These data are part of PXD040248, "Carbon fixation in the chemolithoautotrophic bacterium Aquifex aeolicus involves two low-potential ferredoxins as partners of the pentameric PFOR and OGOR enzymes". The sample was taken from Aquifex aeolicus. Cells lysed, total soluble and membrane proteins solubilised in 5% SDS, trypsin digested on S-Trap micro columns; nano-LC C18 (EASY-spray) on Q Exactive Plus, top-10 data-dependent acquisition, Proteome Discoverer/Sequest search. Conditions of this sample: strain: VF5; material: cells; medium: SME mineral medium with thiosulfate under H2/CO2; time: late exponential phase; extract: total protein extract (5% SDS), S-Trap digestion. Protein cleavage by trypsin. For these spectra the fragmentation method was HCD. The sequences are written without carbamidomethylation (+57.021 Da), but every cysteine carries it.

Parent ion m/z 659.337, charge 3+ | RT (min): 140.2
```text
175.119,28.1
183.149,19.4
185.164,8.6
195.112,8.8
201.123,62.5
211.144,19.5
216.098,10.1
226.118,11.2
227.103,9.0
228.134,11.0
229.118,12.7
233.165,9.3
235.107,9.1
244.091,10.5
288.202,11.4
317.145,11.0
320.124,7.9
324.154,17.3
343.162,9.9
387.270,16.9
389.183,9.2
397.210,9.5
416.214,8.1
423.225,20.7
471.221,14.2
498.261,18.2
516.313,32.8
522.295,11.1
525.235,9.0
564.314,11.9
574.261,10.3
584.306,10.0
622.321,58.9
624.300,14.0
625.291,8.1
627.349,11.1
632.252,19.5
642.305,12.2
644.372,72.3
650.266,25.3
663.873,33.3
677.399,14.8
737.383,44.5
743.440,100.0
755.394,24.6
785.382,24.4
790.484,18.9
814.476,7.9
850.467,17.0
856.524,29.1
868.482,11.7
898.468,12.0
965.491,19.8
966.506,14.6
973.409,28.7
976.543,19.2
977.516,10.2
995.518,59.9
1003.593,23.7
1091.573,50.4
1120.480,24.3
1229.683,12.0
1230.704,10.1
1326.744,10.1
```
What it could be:
1. VGGGMTM(+15.99)PPEFIVQEVLR | medium
2. VGGGM(+15.99)TMPPEFIVQEVLR | very low
Protein's organism: Aquifex aeolicus; Measured neutral mass: 1974.989 Da
Fragment assignments for the leading candidate:
```text
175.119,28.1 "y1"
183.149,19.4 "none"
185.164,8.6 "none"
195.112,8.8 "none"
201.123,62.5 "none"
211.144,19.5 "none"
216.098,10.1 "none"
226.118,11.2 "none"
227.103,9.0 "none"
228.134,11.0 "none"
229.118,12.7 "none"
233.165,9.3 "none"
235.107,9.1 "none"
244.091,10.5 "none"
288.202,11.4 "y2"
317.145,11.0 "none"
320.124,7.9 "none"
324.154,17.3 "PPE internal"
343.162,9.9 "none"
387.270,16.9 "y3"
389.183,9.2 "none"
397.210,9.5 "none"
416.214,8.1 "none"
423.225,20.7 "none"
471.221,14.2 "PPEF internal"
498.261,18.2 "none"
516.313,32.8 "y4"
522.295,11.1 "none"
525.235,9.0 "none"
564.314,11.9 "none"
574.261,10.3 "none"
584.306,10.0 "PPEFI internal"
622.321,58.9 "none"
624.300,14.0 "none"
625.291,8.1 "none"
627.349,11.1 "y5-NH3"
632.252,19.5 "b7-H2O"
642.305,12.2 "none"
644.372,72.3 "y5"
650.266,25.3 "b7"
663.873,33.3 "y11 2+"
677.399,14.8 "none"
737.383,44.5 "none"
743.440,100.0 "y6"
755.394,24.6 "none"
785.382,24.4 "none"
790.484,18.9 "none"
814.476,7.9 "none"
850.467,17.0 "none"
856.524,29.1 "y7"
868.482,11.7 "none"
898.468,12.0 "none"
965.491,19.8 "none"
966.506,14.6 "none"
973.409,28.7 "b10"
976.543,19.2 "none"
977.516,10.2 "none"
995.518,59.9 "none"
1003.593,23.7 "y8"
1091.573,50.4 "none"
1120.480,24.3 "b11"
1229.683,12.0 "y10"
1230.704,10.1 "none"
1326.744,10.1 "y11"
```